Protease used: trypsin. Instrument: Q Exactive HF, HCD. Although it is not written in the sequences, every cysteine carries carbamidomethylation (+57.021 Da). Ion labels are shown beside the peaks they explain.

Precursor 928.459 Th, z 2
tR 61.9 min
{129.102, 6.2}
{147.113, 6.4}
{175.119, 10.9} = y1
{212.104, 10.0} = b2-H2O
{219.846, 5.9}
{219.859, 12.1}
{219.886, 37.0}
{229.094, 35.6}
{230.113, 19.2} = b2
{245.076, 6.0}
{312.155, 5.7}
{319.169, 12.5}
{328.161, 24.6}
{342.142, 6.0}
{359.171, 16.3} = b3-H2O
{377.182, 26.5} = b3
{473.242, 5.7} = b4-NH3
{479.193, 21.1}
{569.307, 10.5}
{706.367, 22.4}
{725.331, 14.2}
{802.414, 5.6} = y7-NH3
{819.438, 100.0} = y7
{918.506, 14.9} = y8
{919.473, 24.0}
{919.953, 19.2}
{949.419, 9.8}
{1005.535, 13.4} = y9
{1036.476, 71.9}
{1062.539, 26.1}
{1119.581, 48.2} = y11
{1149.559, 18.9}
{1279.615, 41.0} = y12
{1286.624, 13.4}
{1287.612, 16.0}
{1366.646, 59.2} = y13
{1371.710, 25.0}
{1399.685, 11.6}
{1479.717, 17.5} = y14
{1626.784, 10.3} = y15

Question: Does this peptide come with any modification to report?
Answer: No, none.

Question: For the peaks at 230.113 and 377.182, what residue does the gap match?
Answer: The gap is 147.069, which matches phenylalanine (F), residue mass 147.068.

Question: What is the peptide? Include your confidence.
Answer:
#1 QTFLSCGGSVPTAEVFR (firm)
Probable co-eluting peptide: NNVQLHLPVDFVCGDK [z=2] - y1 147.113, b2 229.094, b3 328.161, y4 479.193, b5 569.307, b6 706.367, y6 725.331, y9 1036.476, y10 1149.559, y11 1286.624